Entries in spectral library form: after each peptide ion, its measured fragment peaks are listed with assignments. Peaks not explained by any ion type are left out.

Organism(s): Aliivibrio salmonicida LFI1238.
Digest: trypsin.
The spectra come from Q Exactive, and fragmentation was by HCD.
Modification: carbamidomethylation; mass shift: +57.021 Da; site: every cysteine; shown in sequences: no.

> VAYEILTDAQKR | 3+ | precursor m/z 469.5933
101.071 5 = immonium Q; 102.055 14 = immonium E; 136.076 100 = immonium Y; 143.118 71 = a2; 159.076 14 = internal DA-CO; 171.113 42 = b2
175.119 30 = y1; 187.071 6 = internal DA; 197.128 8 = internal LT-H2O; 199.180 16 = internal IL-CO; 207.113 31 = internal AY-CO; 215.139 25 = internal LT
227.176 8 = internal IL; 235.108 29 = internal AY; 243.134 10 = internal EI; 251.658 5 = y4²⁺; 265.118 36 = internal YE-CO; 293.113 59 = internal YE
359.696 9 = y6²⁺; 364.150 17 = internal AYE; 406.197 10 = internal YEI; 416.237 15 = y7²⁺; 463.775 5 = y8-H2O²⁺; 472.780 16 = y8²⁺
477.236 6 = internal AYEI; 502.310 29 = y4; 528.296 9 = y9-H2O²⁺; 537.302 6 = y9²⁺; 617.337 21 = y5; 618.832 9 = y10²⁺
654.351 5 = y11²⁺; 718.384 51 = y6; 831.468 38 = y7; 944.551 16 = y8; 1073.597 7 = y9
P(correct): 99%